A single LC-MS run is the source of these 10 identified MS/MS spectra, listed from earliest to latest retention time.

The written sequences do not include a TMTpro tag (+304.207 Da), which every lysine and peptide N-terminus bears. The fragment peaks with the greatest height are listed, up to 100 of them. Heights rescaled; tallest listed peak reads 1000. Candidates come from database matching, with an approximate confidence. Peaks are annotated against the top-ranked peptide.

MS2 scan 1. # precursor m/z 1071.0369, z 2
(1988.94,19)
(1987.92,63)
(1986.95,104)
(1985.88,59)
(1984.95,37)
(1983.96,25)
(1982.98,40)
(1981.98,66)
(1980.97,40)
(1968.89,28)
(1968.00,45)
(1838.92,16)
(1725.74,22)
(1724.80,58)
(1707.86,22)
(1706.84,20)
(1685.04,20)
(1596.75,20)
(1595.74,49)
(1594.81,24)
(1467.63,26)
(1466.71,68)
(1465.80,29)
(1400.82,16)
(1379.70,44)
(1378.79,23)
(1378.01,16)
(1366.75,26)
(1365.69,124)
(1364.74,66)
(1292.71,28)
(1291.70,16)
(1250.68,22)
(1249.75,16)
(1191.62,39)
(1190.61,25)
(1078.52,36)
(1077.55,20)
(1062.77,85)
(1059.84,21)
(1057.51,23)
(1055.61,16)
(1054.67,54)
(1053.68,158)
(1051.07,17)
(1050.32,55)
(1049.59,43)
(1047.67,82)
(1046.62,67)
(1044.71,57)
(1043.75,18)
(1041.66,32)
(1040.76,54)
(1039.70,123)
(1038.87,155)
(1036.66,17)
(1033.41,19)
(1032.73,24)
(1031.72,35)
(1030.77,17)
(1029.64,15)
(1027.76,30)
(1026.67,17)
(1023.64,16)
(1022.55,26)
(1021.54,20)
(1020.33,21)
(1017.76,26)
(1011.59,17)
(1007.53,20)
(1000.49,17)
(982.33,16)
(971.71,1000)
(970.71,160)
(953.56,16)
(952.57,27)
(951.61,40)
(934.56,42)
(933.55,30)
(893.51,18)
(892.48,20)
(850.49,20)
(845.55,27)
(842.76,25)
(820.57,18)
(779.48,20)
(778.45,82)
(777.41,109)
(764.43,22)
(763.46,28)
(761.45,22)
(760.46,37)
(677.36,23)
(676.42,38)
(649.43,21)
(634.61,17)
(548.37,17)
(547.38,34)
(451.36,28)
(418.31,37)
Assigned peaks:
ion	m/z
y5	649.43
y6	777.41
y7	892.48
y8	1020.33
y10	1190.61
y12	1378.79
y13	1465.80
y14	1594.81
b1	418.31
b2	547.38
b3	676.42
b4	763.46
b6	951.61
b10	1364.74
y6-NH3	760.46
b6-H2O	933.55
b7-H2O	1046.62
b7-NH3	1047.67
y6-NH3 13C	761.45
b6 13C	952.57
Interpretation: LEESSTIGQDQTLMER (highly likely)
Formula: C82[13C]7H150N22[15N]2O34S; From protein: SRSF protein kinase 1 (SRPK1, Q96SB4); Protein's organism: Homo sapiens

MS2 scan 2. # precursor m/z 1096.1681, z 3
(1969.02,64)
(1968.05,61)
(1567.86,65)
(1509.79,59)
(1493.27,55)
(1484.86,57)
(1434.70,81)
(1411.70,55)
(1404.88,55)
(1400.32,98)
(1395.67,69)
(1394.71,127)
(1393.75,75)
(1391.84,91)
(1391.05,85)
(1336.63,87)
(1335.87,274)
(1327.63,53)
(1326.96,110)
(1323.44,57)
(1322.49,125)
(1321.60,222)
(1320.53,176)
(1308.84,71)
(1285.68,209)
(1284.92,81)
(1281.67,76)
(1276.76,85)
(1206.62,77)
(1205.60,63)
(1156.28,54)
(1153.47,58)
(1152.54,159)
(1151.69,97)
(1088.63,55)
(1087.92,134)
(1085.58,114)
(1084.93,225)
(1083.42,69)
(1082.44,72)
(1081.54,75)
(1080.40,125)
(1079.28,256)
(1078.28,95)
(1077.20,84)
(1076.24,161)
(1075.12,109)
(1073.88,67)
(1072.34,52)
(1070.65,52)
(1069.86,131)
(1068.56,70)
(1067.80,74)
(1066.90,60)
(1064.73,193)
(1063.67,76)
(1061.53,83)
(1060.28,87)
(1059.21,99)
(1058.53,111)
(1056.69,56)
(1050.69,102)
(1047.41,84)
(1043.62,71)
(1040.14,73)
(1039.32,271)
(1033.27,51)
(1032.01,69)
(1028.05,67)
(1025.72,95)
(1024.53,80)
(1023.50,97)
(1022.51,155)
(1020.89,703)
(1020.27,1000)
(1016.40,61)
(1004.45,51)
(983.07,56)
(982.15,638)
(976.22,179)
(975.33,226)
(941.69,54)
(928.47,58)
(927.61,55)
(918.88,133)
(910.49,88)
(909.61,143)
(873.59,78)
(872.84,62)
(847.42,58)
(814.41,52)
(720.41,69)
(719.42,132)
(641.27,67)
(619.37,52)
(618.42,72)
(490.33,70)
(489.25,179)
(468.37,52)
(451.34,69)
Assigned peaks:
ion	m/z
y3	489.25
y4	618.42
y5	719.42
y6	847.42
y7	975.33
y9	1205.60
y10	1320.53
b1	468.37
b5	909.61
b6	1022.51
b7	1151.69
b9	1393.75
b13^2	927.61
b19^2	1284.92
y3 13C	490.33
y5 13C	720.41
b5 13C	910.49
y7 13C	976.22
b6 13C	1023.50
Interpretation: YNQAQLEELDDETLDDDQQTEWQR (highly likely)
Formula: C132[13C]7H209N35[15N]2O55; From protein: Exportin-6 (XPO6, Q96QU8); Protein's organism: Homo sapiens

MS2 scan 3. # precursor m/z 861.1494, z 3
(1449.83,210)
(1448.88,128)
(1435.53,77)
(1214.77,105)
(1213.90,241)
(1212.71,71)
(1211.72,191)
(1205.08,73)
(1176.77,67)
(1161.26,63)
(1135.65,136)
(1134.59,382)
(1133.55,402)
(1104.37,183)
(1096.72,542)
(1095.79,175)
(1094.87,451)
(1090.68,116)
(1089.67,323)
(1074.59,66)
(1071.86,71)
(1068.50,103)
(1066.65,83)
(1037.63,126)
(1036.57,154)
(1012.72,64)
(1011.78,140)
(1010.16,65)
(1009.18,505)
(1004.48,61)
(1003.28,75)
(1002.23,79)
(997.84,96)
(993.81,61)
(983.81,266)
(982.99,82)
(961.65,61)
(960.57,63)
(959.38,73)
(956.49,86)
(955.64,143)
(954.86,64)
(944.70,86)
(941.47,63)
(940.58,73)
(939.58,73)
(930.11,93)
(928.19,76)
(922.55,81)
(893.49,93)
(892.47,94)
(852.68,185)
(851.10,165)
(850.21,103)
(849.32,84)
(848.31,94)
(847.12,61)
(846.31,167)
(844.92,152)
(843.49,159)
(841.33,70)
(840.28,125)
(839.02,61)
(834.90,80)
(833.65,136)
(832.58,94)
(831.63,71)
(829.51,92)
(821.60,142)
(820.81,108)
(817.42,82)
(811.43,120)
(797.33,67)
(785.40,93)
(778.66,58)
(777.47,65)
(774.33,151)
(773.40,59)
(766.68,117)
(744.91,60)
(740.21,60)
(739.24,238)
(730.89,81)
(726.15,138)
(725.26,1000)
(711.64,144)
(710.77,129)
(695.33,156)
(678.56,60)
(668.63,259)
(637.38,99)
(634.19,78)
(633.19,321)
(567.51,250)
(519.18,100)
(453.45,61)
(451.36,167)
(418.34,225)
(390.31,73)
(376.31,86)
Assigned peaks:
ion	m/z
y7	695.33
y9	939.58
y10	1036.57
y10^2	519.18
y11	1133.55
y11^2	567.51
y16^2	839.02
b1	376.31
b3^2	453.45
b7^2	668.63
b8	1448.88
b8^2	725.26
b9^2	773.40
b15^2	1089.67
y18-H2O^2	1094.87
y10 13C	1037.63
Interpretation: APKPEGFLPPPFPPPGGDR (almost certain)
Formula: C110[13C]14H187N25[15N]4O30; From protein: RNA-binding protein EWS (EWSR1, Q01844); Protein's organism: Homo sapiens

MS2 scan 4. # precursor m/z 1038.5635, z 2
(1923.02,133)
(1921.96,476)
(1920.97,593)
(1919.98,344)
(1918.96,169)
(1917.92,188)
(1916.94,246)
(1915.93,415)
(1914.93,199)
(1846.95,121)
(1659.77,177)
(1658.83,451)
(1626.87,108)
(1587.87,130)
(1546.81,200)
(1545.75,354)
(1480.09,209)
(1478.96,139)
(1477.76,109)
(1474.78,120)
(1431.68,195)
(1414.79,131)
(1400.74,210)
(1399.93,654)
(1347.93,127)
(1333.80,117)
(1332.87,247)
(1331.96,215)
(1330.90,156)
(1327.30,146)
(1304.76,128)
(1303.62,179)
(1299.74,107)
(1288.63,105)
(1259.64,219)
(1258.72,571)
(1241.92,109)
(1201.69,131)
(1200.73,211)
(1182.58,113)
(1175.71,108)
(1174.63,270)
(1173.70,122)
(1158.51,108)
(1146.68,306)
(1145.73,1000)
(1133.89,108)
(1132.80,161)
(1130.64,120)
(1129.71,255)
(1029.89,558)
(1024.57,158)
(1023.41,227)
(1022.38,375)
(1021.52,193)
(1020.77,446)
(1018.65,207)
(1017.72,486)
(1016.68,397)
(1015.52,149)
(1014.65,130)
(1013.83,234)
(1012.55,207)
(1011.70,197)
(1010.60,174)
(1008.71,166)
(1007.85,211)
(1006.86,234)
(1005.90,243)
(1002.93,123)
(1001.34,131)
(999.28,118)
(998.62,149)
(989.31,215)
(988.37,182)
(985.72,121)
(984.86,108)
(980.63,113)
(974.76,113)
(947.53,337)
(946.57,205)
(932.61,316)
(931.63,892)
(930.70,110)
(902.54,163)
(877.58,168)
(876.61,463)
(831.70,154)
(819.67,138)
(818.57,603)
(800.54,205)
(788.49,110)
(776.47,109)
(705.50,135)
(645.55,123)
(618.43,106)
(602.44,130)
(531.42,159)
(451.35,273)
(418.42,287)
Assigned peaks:
ion	m/z
y5	602.44
y7	818.57
y8	947.53
y10	1174.63
y11	1303.62
y12	1431.68
y13	1545.75
y14	1658.83
b1	418.42
b2	531.42
b3	645.55
b5	902.54
b6	1016.68
b7	1129.71
b8	1258.72
b10	1474.78
b11	1587.87
b6-H2O	998.62
prec-H2O^2	1029.89
y7 13C	819.67
b7 13C	1130.64
y10 13C	1175.71
b8 13C	1259.64
y11 13C	1304.76
y13 13C	1546.81
y14 13C	1659.77
Interpretation: LLNQENIESELNSLR (almost certain)
Formula: C82[13C]7H151N23[15N]2O31; From protein: Centromere-associated protein E (CENPE, Q02224); Protein's organism: Homo sapiens

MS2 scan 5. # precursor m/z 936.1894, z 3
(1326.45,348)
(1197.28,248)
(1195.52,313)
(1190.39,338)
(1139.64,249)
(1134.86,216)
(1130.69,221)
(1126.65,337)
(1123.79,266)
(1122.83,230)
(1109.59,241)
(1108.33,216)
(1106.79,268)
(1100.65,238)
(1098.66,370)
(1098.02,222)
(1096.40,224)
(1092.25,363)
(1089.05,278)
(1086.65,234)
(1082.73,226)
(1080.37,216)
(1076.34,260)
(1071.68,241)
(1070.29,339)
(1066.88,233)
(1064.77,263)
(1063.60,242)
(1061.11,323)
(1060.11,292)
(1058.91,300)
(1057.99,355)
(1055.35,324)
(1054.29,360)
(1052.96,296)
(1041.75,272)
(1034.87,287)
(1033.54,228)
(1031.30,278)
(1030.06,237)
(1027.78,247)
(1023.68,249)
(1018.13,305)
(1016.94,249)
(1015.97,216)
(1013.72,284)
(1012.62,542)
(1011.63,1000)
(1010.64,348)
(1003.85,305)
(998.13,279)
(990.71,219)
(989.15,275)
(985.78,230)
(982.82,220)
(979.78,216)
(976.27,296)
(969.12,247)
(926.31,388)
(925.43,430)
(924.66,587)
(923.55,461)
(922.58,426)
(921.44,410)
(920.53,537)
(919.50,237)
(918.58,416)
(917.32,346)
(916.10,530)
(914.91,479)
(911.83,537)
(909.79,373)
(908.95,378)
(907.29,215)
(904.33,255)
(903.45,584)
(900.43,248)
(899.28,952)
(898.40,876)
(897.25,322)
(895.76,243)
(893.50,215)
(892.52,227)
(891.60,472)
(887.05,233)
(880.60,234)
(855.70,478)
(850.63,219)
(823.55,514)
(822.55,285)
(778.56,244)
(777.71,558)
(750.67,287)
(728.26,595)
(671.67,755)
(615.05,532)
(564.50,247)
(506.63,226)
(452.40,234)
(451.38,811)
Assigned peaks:
ion	m/z
y1	451.38
y7	1011.63
y8	1139.64
y17^2	1052.96
y20^2	1195.52
b10^2	671.67
b11^2	728.26
b12^2	777.71
y1 13C	452.40
y7 13C	1012.62
Interpretation: LAVDDPEAILLVNQPGSDGFK (highly likely)
Formula: C114[13C]14H206N26[15N]4O39; From protein: FRAS1-related extracellular matrix protein 2 (FREM2, Q5SZK8); Protein's organism: Homo sapiens

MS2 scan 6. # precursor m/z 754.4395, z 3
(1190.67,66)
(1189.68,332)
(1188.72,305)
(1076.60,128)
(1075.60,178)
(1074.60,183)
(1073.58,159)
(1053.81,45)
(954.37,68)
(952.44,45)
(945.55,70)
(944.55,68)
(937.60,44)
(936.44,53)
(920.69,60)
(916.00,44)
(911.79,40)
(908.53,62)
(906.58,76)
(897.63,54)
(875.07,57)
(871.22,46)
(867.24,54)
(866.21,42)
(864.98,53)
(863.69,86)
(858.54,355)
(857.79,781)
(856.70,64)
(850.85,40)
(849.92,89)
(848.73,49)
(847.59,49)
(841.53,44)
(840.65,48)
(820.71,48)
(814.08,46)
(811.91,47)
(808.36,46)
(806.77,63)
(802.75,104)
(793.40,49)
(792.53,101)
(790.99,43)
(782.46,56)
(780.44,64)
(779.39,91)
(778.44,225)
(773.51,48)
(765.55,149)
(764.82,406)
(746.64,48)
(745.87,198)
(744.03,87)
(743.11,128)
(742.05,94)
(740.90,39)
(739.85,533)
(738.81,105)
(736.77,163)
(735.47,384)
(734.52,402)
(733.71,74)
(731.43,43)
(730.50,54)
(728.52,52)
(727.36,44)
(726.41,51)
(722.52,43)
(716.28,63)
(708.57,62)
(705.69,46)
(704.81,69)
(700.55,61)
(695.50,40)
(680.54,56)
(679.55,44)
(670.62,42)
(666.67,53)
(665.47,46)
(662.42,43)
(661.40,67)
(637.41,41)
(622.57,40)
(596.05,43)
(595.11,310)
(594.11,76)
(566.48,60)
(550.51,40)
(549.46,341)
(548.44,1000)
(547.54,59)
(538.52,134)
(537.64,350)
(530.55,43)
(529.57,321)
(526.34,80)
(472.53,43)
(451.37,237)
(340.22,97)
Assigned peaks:
ion	m/z
y1	451.37
y2	548.44
y3	734.52
y4	847.59
y6	1073.58
y12^2	863.69
b4	665.47
b5	778.44
b9	1188.72
b9^2	595.11
b12^2	764.82
b13^2	857.79
b7-H2O	944.55
b8-H2O^2	529.57
y2 13C	549.46
b5 13C	779.39
Interpretation: SGSELPSILPEIWPK (almost certain)
Formula: C93[13C]14H171N19[15N]4O29; From protein: Sororin (CDCA5, Q96FF9); Protein's organism: Homo sapiens

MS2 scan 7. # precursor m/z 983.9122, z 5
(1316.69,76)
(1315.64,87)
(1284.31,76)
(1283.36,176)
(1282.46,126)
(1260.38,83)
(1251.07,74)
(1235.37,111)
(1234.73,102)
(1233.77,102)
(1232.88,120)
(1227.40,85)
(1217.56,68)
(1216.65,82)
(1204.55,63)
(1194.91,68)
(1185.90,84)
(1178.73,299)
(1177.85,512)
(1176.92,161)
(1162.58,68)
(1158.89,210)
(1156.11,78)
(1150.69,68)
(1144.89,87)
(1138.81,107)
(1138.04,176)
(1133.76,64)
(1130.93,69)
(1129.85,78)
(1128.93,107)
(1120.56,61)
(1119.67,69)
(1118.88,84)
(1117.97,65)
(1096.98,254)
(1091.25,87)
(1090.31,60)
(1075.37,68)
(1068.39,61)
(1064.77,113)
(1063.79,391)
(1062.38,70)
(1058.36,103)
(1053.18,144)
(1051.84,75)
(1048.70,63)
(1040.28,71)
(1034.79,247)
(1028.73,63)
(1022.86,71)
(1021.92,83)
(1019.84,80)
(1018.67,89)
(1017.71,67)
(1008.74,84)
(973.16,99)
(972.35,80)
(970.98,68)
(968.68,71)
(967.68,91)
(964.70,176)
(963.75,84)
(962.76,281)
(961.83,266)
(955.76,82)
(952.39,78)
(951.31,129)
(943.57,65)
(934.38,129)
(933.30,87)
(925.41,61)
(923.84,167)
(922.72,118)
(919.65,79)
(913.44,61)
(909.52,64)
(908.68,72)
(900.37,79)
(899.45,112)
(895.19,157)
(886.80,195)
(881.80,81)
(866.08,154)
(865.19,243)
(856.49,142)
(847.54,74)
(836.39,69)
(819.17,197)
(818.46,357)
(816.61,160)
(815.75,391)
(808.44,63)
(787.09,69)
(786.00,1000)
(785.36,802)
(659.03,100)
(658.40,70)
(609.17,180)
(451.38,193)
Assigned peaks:
ion	m/z
y1	451.38
y20^2	1283.36
b6	847.54
b10	1216.65
b11	1315.64
b13^2	815.75
b21^2	1232.88
b22^2	1282.46
b10 13C	1217.56
b11 13C	1316.69
Interpretation: GSTPEAAAQVVQWVSFADSDIVPPASTWVFPTLGIM[+15.9949]HHNK (highly likely)
Formula: C212[13C]14H342N52[15N]4O64S; From protein: Elongation factor 1-gamma (EEF1G, P26641); Protein's organism: Homo sapiens

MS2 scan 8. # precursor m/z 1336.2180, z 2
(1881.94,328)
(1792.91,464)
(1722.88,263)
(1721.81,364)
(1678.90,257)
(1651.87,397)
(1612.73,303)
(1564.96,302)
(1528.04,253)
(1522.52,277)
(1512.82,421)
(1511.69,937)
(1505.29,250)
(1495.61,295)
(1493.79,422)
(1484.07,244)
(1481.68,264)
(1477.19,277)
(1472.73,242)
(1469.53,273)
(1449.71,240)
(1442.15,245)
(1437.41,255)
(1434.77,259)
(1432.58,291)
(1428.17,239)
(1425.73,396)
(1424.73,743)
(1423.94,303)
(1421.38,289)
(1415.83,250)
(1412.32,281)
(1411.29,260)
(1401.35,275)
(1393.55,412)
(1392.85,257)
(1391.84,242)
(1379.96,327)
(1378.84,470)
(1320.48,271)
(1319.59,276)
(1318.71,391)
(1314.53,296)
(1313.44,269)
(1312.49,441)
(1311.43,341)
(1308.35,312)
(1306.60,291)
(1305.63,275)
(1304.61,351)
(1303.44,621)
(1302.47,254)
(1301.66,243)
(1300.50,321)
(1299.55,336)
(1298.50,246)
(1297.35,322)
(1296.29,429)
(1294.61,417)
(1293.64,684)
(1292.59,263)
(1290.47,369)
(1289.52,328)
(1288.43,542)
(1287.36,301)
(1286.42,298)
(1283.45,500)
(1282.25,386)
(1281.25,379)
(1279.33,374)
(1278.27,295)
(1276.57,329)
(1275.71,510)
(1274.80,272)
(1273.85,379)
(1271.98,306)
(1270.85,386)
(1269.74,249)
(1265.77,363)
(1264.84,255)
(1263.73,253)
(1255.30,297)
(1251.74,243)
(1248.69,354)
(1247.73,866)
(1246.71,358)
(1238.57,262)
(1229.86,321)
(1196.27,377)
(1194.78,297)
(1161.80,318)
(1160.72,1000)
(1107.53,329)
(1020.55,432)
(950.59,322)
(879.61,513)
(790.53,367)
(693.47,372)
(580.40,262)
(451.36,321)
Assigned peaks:
ion	m/z
y1	451.36
y2	580.40
y3	693.47
y4	879.61
y5	950.59
y7	1160.72
y8	1247.73
y9	1378.84
y10	1564.96
y11	1651.87
y13	1881.94
b5	790.53
b7	1020.55
b8	1107.53
b9	1293.64
b10	1424.73
b11	1511.69
b13	1721.81
b14	1792.91
y7 13C	1161.80
y8 13C	1248.69
b9 13C	1294.61
y9 13C	1379.96
b10 13C	1425.73
b11 13C	1512.82
b13 13C	1722.88
Interpretation: ILGSDTESWMSPLAWLEK (almost certain)
Formula: C110[13C]14H193N23[15N]4O35S; From protein: Sperm-associated antigen 5 (SPAG5, Q96R06); Protein's organism: Homo sapiens

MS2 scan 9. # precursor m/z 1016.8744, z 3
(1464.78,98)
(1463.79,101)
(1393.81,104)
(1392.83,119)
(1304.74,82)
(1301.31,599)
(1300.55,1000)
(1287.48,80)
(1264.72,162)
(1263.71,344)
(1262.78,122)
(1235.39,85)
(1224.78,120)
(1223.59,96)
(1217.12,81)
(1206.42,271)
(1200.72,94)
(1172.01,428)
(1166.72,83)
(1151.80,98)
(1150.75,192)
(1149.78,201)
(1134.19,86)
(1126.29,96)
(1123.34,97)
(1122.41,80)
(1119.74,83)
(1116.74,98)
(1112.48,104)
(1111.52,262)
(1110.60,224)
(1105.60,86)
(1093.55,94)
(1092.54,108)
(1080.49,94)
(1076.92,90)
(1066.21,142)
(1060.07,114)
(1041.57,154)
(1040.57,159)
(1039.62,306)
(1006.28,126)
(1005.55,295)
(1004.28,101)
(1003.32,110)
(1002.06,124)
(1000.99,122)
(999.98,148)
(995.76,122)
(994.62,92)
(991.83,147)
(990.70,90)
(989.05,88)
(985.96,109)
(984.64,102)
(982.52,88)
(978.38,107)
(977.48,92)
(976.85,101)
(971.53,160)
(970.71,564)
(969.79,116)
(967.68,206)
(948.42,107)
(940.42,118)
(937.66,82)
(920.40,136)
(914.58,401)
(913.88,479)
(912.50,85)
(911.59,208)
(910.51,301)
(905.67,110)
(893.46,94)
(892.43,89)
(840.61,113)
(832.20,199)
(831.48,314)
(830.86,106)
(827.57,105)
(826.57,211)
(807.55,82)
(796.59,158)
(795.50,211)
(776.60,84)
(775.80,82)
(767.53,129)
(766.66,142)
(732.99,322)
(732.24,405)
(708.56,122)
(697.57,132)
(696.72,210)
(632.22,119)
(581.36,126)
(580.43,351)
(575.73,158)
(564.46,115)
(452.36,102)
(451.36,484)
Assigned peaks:
ion	m/z
y1	451.36
y2	580.43
y3	708.56
y4	795.50
y5	910.51
y6	1039.62
y7	1110.60
y19^2	1206.42
b4	826.57
b7	1149.78
b8	1262.78
b10^2	732.24
b13^2	913.88
b19^2	1235.39
y5-NH3	893.46
y1 13C	452.36
y2 13C	581.36
b4 13C	827.57
y5 13C	911.59
y6 13C	1040.57
Interpretation: WFSTPLLLEASEFLAEDSQEK (almost certain)
Formula: C128[13C]14H216N26[15N]4O43; From protein: UDP-glucose:glycoprotein glucosyltransferase 1 (UGGT1, Q9NYU2); Protein's organism: Homo sapiens

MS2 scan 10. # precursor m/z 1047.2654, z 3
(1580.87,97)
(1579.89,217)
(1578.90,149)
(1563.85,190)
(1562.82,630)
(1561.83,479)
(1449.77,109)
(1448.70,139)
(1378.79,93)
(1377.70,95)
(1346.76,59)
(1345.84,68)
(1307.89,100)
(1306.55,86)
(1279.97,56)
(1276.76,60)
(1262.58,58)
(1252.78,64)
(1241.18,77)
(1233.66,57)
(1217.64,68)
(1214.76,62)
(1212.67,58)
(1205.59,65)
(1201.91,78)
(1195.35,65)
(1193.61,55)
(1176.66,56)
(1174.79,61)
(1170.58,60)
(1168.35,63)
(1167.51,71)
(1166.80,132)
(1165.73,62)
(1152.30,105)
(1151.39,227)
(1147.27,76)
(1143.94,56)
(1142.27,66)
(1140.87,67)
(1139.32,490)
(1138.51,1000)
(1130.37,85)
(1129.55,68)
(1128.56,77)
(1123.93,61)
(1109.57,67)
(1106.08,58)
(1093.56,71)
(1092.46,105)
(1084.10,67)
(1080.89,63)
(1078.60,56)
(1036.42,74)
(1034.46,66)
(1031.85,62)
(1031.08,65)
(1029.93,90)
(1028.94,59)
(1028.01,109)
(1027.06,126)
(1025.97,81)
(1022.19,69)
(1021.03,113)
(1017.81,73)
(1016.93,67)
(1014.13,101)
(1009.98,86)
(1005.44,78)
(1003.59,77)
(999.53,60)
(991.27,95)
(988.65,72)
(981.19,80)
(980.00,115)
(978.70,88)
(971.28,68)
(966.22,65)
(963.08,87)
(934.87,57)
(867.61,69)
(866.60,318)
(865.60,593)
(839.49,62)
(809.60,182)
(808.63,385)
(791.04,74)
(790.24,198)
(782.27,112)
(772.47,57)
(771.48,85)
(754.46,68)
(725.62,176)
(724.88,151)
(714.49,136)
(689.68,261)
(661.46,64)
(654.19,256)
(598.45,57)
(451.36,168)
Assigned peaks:
ion	m/z
y1	451.36
y2	598.45
y4	808.63
y5	865.60
y6	978.70
y7	1092.46
y11	1578.90
y11^2	790.24
b3	661.46
b7	1193.61
b8	1306.55
b9	1377.70
b10	1448.70
b11	1561.83
b17^2	1138.51
b7-NH3	1176.66
y18^2 or b18^2	1166.80
y4 13C	809.60
y5 13C	866.60
y7 13C	1093.56
b9 13C	1378.79
b10 13C	1449.77
Interpretation: QDIFQEQLAAIPEFLNIGPLFK (highly likely)
Formula: C136[13C]14H233N29[15N]4O39; From protein: Coatomer subunit gamma-2 (COPG2, Q9UBF2); Protein's organism: Homo sapiens

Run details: The sample material stems from Homo sapiens. HEK293T cells were subjected to Torin1 treatment or withdrawal of single amino acids, and newly synthesized proteins were labelled with azidohomoalanine, enriched on streptavidin and quantified by TMTpro 16plex. The sample: strain: HEK293T; material: cultured cells; extract: AHA-labelled newly synthesized proteins, streptavidin enrichment. The digestion used trypsin. Measured on Orbitrap Fusion Lumos (CID). Low-resolution MS/MS; allow 0.5 m/z on fragment masses.